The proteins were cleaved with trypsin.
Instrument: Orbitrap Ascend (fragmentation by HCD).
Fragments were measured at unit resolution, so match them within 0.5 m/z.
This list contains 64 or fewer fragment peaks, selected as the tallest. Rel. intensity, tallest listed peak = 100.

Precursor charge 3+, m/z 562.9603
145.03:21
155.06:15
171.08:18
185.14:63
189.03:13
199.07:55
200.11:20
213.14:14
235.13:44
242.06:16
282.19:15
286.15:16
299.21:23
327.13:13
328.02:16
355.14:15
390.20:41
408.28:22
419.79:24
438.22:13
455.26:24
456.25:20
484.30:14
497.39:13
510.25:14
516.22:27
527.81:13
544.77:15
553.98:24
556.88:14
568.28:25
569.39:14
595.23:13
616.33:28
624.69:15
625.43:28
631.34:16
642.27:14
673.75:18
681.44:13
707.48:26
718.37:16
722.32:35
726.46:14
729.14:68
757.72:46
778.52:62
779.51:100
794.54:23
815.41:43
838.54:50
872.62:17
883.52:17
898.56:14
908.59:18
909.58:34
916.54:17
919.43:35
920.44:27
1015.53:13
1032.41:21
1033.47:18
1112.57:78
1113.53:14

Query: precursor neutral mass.
With 1.00728 as the proton mass, (m/z − 1.00728) × 3 = 1685.859 Da.

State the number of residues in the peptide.
It contains 15 residues.

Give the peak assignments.
y10 at 1112.57, y1 at 185.14, y7 at 815.41, y11++ at 625.43, y4 at 516.22, y14++ at 794.54, y7++ at 408.28, y12++ at 673.75, y8 at 916.54, b8 at 872.62, y6 at 718.37, y5 at 631.34, y2 at 286.15, y10++ at 556.88, b2 at 213.14, y10 13C at 1113.53, y9 at 1015.53, b4 at 438.22

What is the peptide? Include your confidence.
VLQPHPVTPSDTETR[+10.0083], confident

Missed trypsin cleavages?
No site was missed.

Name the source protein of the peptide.
Gem-associated protein 4 (GEMIN4, P57678), residues 77 to 91.

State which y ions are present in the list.
y1, y2, y4, y5, y6, y7, y8, y9, y10, y11, y12 and y14.